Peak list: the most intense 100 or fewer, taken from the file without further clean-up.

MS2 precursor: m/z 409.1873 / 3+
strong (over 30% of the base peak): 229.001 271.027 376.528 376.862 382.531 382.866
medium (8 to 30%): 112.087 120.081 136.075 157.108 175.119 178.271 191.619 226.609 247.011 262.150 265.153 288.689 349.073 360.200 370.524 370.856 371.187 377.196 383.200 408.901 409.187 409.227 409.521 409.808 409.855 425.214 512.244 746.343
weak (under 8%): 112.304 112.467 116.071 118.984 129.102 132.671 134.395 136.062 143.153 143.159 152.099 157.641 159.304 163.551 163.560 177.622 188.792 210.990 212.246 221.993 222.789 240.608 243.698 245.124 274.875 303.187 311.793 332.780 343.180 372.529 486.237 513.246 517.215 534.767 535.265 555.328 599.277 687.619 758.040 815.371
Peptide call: RRS[+79.9663]FSSYSR, probability 99%
PTMs: phosphorylation on S3; Calculated monoisotopic mass: 1224.5401 Da; Error: -0.0 ppm; Intensity explained: 42%; Measured neutral mass: 1224.540 Da; Order not shown by the fragments: none
Annotated peaks: 376.528 p-98^3, 376.862 p-98^3+i, 409.187 p^3, 377.196 p-98^3+2i, 191.619 b3-98^2, 512.244 y4, 120.081 F immonium, 175.119 y1, 425.214 y3, 746.343 y6, 136.075 Y immonium, 157.108 b2^2, 265.153 b4-98^2, 409.521 p^3+i, 409.855 p^3+2i, 112.087 R-17 immonium, 262.150 y2, 599.277 y5, 486.237 y8-98^2, 513.246 y4+i, 815.371 y7-98, 240.608 b3^2, 517.215 b8-18^2, 245.124 y2-17

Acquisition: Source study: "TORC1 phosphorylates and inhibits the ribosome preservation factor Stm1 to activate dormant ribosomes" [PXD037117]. Species listed for the study: Saccharomyces cerevisiae and Homo sapiens. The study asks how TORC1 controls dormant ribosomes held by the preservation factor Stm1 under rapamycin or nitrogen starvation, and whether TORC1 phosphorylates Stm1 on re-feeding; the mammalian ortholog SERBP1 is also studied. The sample: extract: phosphopeptides (Fe(III)-IMAC enrichment). The experiment used Orbitrap Fusion Lumos as its mass spectrometer.